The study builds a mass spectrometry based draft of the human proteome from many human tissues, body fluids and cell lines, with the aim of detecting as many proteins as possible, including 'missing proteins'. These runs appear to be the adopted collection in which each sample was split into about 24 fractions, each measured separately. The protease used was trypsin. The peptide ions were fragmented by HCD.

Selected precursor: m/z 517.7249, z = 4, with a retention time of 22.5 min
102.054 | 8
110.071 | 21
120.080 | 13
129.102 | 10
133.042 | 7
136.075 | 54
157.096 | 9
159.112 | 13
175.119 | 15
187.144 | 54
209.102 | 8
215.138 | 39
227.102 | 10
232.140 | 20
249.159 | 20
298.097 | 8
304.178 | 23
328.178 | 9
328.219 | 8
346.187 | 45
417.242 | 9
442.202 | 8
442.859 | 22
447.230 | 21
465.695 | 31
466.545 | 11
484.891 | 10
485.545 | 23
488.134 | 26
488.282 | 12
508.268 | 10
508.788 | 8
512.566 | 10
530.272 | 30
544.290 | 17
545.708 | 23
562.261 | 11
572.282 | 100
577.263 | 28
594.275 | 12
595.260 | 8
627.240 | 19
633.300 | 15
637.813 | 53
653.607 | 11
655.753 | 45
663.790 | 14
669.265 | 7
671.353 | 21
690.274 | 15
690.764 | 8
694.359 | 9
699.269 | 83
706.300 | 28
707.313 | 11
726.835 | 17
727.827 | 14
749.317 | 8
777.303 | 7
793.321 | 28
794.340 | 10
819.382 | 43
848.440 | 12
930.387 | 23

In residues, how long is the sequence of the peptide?
The peptide is 17 residues long.

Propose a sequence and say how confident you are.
{"[Acetyl]-RFPEVSGYC[Carbamidomethyl]HC[Carbamidomethyl]ADSQGR": 0.99}

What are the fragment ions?
b4	572.282
y12++	699.269
imm. Y	136.075
b2	346.187
y11++	655.753
y8++	465.695
y7	793.321
y8	930.387
y9++	545.708
y4	447.230
imm. H	110.071
b5	671.353
y2	232.140
y10++	627.240
a4	544.290
y6	633.300
y1	175.119
imm. F	120.080
y5	562.261
internal PE	227.102
b2-H2O	328.178
internal C[Carbamidomethyl]H	298.097
y12-NH3++	690.764
imm. E	102.054
imm. C(cam)	133.042

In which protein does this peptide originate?
Thyroglobulin (TG, P01266), residues 227 to 243.